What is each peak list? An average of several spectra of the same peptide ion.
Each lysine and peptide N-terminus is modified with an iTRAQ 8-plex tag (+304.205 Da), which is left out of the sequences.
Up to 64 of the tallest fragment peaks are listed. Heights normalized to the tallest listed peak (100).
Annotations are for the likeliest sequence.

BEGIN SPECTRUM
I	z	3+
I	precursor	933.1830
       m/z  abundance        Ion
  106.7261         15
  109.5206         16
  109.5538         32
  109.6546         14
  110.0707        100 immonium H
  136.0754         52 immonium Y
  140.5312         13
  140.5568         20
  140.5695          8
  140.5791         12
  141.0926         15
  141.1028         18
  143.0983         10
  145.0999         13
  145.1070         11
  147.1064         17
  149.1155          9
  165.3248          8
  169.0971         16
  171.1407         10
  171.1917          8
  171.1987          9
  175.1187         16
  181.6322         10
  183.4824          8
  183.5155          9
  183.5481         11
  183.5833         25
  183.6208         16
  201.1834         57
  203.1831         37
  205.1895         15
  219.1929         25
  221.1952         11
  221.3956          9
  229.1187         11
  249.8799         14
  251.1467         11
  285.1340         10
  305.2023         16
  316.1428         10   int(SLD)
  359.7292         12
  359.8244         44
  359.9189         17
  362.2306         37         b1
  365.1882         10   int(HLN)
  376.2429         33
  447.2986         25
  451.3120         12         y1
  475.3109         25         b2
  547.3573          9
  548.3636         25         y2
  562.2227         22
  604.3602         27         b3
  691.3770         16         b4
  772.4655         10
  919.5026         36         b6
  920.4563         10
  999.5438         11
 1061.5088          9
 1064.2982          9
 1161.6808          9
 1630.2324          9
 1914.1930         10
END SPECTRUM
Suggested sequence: GIESLDLSYNQFHLNTIPK
P(correct): 90%
Modifications: only the fixed ones
Chemical formula: C113[13C]14H201N31[15N]2O37
Order not fixed by the main ion series: L5-D6, L7-I17

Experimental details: Source species: Arabidopsis thaliana. Tandem mass spectra were obtained by HCD.